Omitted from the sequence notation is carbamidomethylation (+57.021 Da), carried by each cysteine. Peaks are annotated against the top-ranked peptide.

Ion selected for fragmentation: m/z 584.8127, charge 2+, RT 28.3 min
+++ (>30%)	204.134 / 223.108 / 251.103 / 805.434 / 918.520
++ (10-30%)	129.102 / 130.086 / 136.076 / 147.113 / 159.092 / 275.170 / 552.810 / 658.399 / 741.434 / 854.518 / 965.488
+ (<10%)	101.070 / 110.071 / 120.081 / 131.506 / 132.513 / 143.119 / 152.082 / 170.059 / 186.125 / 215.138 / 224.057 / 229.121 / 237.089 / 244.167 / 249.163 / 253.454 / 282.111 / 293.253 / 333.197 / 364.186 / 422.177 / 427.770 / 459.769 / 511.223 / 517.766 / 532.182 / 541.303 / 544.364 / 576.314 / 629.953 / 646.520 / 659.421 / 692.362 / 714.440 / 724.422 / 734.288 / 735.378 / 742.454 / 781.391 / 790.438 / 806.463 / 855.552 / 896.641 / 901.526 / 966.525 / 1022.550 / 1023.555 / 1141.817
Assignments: a(2) (223.108); b(2) (251.103); y(8) (918.520); y(7) (805.434); y(2) (204.134); precursor-64(2+) (552.810); y(8)-64 (854.518); y(7)-64 (741.434); y(1) (147.113); y(1)-18 (129.102); y(6) (658.399); Imm-Y (136.076); y(1)-17 (130.086); b(8) (965.488); y(3) (275.170); b(3) (364.186); y(2)-18 (186.125); b(4) (511.223)
ID: SYLM[Oxidation]NRLAGK
Match confidence: confident, 99%
Could also be: none found
Modifications: oxidation on M4; Elemental formula: C50H85N15O15S; Monoisotopic mass: 1167.6070 Da; Mass error: +3.3 ppm; Intensity explained: 70%; Cleavages seen: 6 of 9; Observed mass: 1167.611 Da; Order taken from the database: S1-Y2, N5-L7

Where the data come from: The sample is from Homo sapiens. The protease here was trypsin. Fragmentation was done with HCD.